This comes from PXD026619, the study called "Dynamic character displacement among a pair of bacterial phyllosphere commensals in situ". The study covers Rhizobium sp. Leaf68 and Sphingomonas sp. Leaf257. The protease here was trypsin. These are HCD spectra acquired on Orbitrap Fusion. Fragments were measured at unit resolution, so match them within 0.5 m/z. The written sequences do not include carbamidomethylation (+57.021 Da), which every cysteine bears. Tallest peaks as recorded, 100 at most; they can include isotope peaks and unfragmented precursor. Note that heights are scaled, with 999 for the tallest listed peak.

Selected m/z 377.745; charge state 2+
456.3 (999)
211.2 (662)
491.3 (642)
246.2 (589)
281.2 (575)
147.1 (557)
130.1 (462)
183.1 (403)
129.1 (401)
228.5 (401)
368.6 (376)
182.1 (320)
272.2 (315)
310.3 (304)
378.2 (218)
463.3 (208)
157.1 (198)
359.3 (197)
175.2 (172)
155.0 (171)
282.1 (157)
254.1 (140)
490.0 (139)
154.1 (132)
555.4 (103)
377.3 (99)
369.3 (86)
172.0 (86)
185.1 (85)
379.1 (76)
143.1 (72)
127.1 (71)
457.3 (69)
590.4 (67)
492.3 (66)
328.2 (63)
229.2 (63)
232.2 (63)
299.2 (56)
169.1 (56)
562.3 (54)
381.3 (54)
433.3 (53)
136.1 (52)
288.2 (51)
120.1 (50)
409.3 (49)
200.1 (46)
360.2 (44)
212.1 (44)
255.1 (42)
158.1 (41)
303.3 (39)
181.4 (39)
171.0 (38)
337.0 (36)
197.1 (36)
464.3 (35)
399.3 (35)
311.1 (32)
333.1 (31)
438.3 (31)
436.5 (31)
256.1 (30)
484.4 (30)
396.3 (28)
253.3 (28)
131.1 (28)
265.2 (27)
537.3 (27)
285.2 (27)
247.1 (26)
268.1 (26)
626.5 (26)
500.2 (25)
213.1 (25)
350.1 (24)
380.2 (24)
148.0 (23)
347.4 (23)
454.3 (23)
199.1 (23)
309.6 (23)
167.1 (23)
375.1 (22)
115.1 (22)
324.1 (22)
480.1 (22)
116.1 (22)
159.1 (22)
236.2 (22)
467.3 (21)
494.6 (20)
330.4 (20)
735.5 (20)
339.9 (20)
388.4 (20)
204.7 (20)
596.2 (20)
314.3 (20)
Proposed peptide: QAVPLVK (very high, 99%)
Elemental formula: C35H63N9O9
Monoisotopic mass: 753.4749 Da
Explained intensity: 48%
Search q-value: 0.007
Measured neutral mass: 753.475 Da
Residues the ladder does not order: none
Annotated peaks:
147.1 → y1+
246.2 → y2+
359.3 → y3+
456.3 → y4+
555.4 → y5+
626.5 → y6+
200.1 → b2+
299.2 → b3+
396.3 → b4+
129.1 → y1-H2O+
182.1 → b2-H2O+
183.1 → b2-NH3+
281.2 → b3-H2O+
491.3 → b5-H2O+
590.4 → b6-H2O+
172.0 → a2+
368.6 → precursor-H2O++
360.2 → y3+ isotope
457.3 → y4+ isotope